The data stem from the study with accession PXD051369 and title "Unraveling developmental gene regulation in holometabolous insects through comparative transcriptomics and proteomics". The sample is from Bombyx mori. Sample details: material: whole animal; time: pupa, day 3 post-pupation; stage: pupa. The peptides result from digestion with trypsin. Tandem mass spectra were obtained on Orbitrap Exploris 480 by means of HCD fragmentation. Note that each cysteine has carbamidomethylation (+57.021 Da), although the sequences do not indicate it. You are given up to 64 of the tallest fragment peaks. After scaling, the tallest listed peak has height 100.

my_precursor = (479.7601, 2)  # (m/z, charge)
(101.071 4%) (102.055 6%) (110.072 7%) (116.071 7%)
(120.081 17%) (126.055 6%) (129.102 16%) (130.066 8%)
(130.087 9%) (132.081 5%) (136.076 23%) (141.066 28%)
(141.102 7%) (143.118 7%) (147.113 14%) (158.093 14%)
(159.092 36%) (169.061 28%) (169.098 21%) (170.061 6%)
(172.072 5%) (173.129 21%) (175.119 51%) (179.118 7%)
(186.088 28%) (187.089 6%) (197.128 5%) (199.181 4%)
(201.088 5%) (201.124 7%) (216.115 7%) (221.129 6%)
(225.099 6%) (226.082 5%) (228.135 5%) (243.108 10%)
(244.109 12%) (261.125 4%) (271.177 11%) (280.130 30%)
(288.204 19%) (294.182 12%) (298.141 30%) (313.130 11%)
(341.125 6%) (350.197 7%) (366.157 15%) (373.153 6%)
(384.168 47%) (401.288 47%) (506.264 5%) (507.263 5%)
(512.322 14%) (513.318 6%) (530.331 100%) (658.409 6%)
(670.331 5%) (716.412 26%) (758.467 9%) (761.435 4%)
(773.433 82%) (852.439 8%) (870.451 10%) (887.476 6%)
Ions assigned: y1 = 175.119, y2 = 288.204, y3 = 401.288, y4 = 530.331, y5 = 716.412, y6 = 773.433, y7 = 887.476, b2 = 186.088, b3 = 243.108, y2-NH3 = 271.177, y4-H2O = 512.322, y5-NH3++ = 350.197, y7-NH3 = 870.451, b2-NH3 = 169.061, b3-H2O = 225.099, b3-NH3 = 226.082, a2 = 158.093, NG internal = 172.072, GW-CO internal = 216.115, GW internal = 244.109, GWE internal = 373.153, imm. E = 102.055, imm. W = 159.092
Putative peptide: ANGWELLR
ID confidence: 0.99
Modified residues: none | Bonds covered: 7 of 7 | Precursor neutral mass: 957.506 Da | Residues the ladder does not order: none